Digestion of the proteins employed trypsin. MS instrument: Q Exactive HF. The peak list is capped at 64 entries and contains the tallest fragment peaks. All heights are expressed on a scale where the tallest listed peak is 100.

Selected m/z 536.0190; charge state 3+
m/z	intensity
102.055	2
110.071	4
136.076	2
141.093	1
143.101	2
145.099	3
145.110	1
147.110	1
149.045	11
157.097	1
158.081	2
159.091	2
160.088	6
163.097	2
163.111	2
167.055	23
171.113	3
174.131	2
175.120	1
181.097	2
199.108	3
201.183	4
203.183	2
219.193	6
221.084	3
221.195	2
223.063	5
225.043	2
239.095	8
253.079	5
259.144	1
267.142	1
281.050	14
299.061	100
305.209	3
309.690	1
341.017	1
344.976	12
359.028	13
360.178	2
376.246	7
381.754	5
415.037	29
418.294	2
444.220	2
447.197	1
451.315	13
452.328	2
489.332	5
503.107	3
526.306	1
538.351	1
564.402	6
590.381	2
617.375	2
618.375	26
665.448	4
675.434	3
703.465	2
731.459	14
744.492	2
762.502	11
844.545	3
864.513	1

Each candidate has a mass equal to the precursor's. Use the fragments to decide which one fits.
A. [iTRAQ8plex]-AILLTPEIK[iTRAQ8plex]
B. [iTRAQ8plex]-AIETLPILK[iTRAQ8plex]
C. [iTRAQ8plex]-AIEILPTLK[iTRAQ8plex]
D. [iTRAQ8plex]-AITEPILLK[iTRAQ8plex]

The answer is C.

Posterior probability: 0.99
Assigned peaks: 102.055 = imm(E); 305.209 = cleaved tag; 376.246 = b1; 381.754 = y4++; 451.315 = y1; 489.332 = b2; 564.402 = y2; 590.381 = a3; 618.375 = b3; 665.448 = y3; 703.465 = a4; 731.459 = b4; 744.492 = y4-H2O; 762.502 = y4; 844.545 = b5